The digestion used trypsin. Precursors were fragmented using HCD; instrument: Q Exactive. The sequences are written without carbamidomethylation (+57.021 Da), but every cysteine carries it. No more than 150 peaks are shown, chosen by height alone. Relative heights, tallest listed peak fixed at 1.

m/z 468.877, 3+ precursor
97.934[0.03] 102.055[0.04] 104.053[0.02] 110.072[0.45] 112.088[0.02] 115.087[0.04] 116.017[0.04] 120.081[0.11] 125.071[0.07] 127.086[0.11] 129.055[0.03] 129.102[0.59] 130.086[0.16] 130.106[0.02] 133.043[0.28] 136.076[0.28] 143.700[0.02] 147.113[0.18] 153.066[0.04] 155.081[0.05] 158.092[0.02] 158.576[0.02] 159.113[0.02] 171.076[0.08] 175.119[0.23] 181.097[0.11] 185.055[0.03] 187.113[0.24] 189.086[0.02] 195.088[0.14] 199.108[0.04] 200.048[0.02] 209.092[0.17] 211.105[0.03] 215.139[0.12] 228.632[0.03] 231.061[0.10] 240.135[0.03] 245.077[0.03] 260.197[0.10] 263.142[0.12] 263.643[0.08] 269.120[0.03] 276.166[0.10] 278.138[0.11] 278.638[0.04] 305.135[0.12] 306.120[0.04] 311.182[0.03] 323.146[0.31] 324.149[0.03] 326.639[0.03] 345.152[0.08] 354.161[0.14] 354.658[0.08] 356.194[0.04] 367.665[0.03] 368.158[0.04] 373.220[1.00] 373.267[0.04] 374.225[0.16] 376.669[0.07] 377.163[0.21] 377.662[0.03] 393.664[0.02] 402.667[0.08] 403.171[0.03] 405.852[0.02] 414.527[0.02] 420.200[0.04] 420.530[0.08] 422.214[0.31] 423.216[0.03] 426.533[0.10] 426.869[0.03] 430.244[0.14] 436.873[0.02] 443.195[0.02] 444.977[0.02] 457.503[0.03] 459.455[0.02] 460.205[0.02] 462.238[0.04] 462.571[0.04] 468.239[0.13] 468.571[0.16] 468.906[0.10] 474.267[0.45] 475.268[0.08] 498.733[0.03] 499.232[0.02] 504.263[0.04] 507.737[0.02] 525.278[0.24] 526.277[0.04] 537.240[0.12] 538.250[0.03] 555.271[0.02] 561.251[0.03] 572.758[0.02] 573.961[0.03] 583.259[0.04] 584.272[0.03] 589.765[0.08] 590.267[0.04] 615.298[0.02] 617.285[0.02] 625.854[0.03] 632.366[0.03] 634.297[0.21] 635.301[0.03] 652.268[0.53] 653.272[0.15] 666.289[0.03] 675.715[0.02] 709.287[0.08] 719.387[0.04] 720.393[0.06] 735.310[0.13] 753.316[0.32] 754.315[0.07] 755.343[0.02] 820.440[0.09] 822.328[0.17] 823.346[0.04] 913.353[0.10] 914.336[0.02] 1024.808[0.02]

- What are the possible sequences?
  EPGRDDTCTPTR
Confidence: 99%

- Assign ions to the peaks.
  m/z 175.119: y1 +R
m/z 276.166: y2 +T
m/z 373.220: y3 +P
m/z 187.113: y3++
m/z 474.267: y4 +T
m/z 634.297: y5 +C
m/z 561.251: y9++
m/z 589.765: y10++ +G
m/z 158.092: y1-NH3
m/z 356.194: y3-NH3
m/z 228.632: y4-H2O++
m/z 209.092: b2-H2O
m/z 422.214: b4-H2O
m/z 537.240: b5-H2O
m/z 652.268: b6-H2O
m/z 326.639: b6-H2O++
m/z 753.316: b7-H2O
m/z 377.163: b7-H2O++
m/z 913.353: b8-H2O
m/z 914.336: b8-NH3
m/z 102.055: a1
m/z 199.108: a2
m/z 127.086: PG-CO internal
m/z 155.081: PG internal
m/z 231.061: DD internal
m/z 311.182: PGR internal
m/z 112.088: imm(R-NH3)
m/z 133.043: imm(C(cam))
m/z 374.225: y3 M+1
m/z 377.662: b7-H2O++ M+1
m/z 423.216: b4-H2O M+1
m/z 475.268: y4 M+1
m/z 590.267: y10++ M+1
m/z 635.301: y5 M+1
m/z 653.272: b6-H2O M+1
m/z 754.315: b7-H2O M+1
Probably mixed in: HGQPYTSKDELK (3+), giving y1 147.113, b2 195.088, y2 260.197, b3 323.146, b4 420.200, y4 504.263, b5 583.259, y7 820.440